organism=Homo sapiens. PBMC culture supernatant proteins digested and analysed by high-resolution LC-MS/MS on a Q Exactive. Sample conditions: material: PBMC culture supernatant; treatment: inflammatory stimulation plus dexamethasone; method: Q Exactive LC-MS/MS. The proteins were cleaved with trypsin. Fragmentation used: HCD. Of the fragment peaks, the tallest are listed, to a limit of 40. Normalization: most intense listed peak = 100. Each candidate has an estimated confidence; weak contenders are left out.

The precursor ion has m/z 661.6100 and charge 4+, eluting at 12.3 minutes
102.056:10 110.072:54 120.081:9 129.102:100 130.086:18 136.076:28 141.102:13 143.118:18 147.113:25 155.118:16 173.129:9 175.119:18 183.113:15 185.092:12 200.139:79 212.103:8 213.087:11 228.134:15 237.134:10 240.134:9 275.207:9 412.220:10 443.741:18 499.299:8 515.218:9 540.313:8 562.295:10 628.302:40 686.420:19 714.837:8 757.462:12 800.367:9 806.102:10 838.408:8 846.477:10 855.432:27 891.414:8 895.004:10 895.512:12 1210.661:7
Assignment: NILDRQDPPSVVVTSHQAPGEKKK
Assignment confidence: very likely
Close rivals: none close
PTMs: none; Formula: C114H191N35O37; Calculated monoisotopic mass: 2642.4140 Da; Mass error: -1.2 ppm; Bond coverage: 8 of 23; From protein: Zinc-alpha-2-glycoprotein (AZGP1, P25311); Residues: 199-222; Observed mass: 2642.411 Da; Order not shown by the fragments: N1-I2, L3-D7, P9-V13, T14-Q17, P19-K22
Ion assignments: 102.056 = immonium E; 110.072 = immonium H; 129.102 = y1-18; 130.086 = y1-17; 147.113 = y1; 185.092 = int PS; 200.139 = a2; 213.087 = int DP; 228.134 = b2; 275.207 = y2; 412.220 = int PGEK; 515.218 = int DRQD; 540.313 = int PGEKK; 686.420 = y6; 757.462 = y7; 806.102 = y22^3+; 838.408 = b7-17; 846.477 = y16^2+; 855.432 = b7; 895.004 = y17^2+; 895.512 = y17^2+ isotope; 1210.661 = y11